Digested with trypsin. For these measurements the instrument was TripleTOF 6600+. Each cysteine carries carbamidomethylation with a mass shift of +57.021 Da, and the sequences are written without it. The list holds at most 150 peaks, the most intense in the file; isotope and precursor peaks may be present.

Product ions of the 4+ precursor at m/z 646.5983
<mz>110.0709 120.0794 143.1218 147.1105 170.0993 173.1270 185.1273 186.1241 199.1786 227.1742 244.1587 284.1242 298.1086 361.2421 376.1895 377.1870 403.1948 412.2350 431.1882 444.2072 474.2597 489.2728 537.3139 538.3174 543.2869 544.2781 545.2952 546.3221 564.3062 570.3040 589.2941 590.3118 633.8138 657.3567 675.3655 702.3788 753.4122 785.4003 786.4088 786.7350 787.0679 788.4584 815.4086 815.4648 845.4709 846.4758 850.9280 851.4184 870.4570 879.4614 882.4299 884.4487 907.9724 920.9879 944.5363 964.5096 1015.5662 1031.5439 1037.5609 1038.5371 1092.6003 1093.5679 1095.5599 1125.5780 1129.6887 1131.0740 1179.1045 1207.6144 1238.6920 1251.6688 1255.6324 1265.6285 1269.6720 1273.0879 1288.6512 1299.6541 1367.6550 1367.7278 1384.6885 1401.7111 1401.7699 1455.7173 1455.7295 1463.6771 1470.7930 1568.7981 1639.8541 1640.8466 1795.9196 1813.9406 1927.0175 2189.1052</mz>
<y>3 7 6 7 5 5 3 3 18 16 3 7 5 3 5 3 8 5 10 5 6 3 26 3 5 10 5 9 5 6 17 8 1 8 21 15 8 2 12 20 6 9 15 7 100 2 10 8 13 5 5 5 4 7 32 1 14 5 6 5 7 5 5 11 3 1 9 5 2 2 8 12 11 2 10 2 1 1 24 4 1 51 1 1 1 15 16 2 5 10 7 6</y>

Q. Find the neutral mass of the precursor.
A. Taking the proton mass 1.00728 off the m/z and then multiplying by 4 gives 2582.364 Da.

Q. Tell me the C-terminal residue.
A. Lysine, written K.

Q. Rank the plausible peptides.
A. IRGFCHLSVGQEAIAVGIENAITK (99%)

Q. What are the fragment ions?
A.
  110.0709 H immonium
  120.0794 F immonium
  147.1105 y1+
  185.1273 internal-AI
  361.2421 y3+
  377.1870 b6-H2O++
  546.3221 y5+
  657.3567 y6-H2O+
  675.3655 y6+
  788.4584 y7+
  845.4709 y8+
  846.4758 y8+ isotope
  884.4487 b7+
  944.5363 y9+
  1015.5662 y10+
  1255.6324 b11+
  1367.6550 b12-NH3+
  1384.6885 b12+
  1455.7173 b13+
  1568.7981 b14+
  1639.8541 b15+
  1640.8466 b15+ isotope
  1795.9196 b17+

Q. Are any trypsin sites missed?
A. 1 altogether: after R2.

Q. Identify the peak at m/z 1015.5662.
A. The ion observed at m/z 1015.5662 is y10+. It represents the last 10 residues (AVGIENAITK), charge 1+.

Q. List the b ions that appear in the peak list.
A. b7, b11, b12, b13, b14, b15 and b17.

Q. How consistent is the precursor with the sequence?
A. m/z (calc) = 646.5982; error = +0.1 ppm.